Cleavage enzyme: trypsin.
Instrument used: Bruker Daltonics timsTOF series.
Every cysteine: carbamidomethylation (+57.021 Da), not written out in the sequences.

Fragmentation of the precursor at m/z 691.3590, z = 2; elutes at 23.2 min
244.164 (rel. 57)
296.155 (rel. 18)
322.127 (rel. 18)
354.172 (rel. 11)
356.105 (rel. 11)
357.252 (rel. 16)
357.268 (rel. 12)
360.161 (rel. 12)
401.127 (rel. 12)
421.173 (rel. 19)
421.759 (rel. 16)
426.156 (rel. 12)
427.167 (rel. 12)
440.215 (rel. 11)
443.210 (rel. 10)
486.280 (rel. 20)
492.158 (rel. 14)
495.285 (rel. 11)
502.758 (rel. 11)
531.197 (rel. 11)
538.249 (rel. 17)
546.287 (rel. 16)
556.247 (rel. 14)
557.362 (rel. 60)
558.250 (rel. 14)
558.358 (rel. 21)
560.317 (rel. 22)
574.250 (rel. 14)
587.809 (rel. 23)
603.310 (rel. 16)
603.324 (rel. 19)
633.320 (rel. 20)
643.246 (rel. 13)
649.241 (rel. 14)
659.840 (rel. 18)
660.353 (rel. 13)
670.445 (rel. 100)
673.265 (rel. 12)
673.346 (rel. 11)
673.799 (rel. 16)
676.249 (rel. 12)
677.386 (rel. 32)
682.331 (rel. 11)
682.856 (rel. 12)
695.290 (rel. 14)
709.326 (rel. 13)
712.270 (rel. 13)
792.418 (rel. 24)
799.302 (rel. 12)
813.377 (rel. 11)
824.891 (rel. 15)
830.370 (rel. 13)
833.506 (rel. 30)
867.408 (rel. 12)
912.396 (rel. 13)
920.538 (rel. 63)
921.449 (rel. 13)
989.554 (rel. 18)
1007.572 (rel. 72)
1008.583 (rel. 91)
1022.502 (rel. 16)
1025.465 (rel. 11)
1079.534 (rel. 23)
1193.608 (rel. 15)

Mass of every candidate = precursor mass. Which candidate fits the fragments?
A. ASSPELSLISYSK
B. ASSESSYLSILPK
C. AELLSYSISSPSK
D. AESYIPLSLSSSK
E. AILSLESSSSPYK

It's B: ASSESSYLSILPK.

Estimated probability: 0.99
Peaks accounted for: y6 = 670.445 | y9 M+1 = 1008.583 | y9 = 1007.572 | y8 = 920.538 | y5 = 557.362 | y2 = 244.164 | y7 = 833.506 | y11-H2O^2 = 603.324 | y9-H2O = 989.554 | b7 = 712.270 | b9 = 912.396 | y9-H2O^2 = 495.285 | b6-H2O = 531.197 | b10 = 1025.465